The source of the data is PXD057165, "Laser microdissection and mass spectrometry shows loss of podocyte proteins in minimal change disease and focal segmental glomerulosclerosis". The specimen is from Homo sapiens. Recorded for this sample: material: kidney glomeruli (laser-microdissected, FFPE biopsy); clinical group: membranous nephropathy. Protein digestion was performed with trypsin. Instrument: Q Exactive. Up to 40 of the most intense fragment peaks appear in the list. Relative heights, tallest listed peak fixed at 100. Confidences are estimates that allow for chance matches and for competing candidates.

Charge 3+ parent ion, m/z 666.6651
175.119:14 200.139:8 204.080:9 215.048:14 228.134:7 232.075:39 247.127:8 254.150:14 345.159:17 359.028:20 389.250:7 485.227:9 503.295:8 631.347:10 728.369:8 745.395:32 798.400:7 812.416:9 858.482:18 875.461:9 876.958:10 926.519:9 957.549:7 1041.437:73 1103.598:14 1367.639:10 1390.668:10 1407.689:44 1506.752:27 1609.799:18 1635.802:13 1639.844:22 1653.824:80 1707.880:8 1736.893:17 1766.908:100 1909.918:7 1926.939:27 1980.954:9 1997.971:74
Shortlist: {"AC[Carbamidomethyl]LFVPSIDVLNQNTLR + a calcium ion in place of two protons (+37.947 Da) (site open)": "very likely"}
Protein match: Exostosin-2 (EXT2, Q93063); Neutral mass: 1996.973 Da
Peak labels:
y1	175.119
int LN-CO	200.139
a2	204.080
int LN	228.134
b2	232.075
b3	345.159
y3	389.250
y4	503.295
y5	631.347
y6-NH3	728.369
y6	745.395
y7	858.482
y8	957.549
b9	1041.437
b12	1367.639
y12-NH3	1390.668
y12	1407.689
y13	1506.752
y14-H2O	1635.802
y14	1653.824
y15	1766.908
y16-NH3	1909.918
y16	1926.939
parent	1997.971